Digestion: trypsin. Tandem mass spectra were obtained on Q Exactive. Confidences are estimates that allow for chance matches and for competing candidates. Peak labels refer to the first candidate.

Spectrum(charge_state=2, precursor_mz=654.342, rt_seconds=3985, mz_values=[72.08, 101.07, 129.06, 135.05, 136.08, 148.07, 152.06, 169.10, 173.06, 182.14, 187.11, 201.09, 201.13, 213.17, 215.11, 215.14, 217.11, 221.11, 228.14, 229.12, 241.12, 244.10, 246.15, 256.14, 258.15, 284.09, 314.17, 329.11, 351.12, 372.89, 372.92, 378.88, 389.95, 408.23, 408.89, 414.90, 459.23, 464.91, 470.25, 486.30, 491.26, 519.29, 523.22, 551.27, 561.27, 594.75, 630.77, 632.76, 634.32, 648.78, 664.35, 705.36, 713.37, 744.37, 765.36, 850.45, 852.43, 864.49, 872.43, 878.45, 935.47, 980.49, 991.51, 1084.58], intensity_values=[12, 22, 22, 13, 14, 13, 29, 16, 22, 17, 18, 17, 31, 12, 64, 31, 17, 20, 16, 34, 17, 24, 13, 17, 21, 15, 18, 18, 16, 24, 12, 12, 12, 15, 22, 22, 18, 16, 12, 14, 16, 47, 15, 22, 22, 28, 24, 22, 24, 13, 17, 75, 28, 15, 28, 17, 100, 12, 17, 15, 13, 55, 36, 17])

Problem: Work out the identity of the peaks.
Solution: y5 519.29; y6 634.32; y7 705.36; y8 852.43; y9 980.49; b2 215.11; int. ADG 244.10; imm(Q) 101.07

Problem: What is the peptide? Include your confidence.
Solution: VDIQFADGSSIR (very strong, 99%)

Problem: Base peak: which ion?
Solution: m/z 852.43 is identified as y8, representing the last 8 residues (FADGSSIR), charge 1+.

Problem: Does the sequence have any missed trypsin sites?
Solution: No, none.

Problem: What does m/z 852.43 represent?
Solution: The peak at m/z 852.43 comes from y8, that is, the last 8 residues (FADGSSIR), charge 1+.